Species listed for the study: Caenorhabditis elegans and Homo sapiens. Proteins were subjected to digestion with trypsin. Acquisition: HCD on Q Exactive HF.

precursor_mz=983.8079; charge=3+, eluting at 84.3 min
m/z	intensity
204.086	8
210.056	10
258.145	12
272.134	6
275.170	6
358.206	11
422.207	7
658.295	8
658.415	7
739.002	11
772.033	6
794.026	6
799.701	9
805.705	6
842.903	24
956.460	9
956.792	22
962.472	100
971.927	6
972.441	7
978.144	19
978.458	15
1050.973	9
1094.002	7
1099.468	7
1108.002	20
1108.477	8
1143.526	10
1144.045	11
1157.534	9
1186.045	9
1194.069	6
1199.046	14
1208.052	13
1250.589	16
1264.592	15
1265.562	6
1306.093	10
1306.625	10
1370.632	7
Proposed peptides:
* RDEELQHQLTRYDEESANVTLM[+15.9949]QK: strong, 90%
Modified residues: oxidation on M22 | Molecular formula: C122H197N37O46S | Monoisotopic mass: 2948.3934 Da | Mass error: +2.9 ppm | Explained intensity: 58% | Cleavages seen: 10 of 23 | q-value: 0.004 | Measured neutral mass: 2948.402 Da
Fragment annotation: precursor-CH4SO+++ at 962.47; b13++ at 842.90; b18++ at 1108.00; precursor-NH3+++ at 978.14; b10 at 1250.59; b21++ at 1264.59; b20-H2O++ at 1199.05; b20++ at 1208.05; y2-NH3 at 258.15; y3-CH4SO at 358.21; b17++ at 1050.97; b19++ at 1157.53; b18-NH3++ at 1099.47; y3 at 422.21; y2 at 275.17; b2 at 272.13; b15++ at 971.93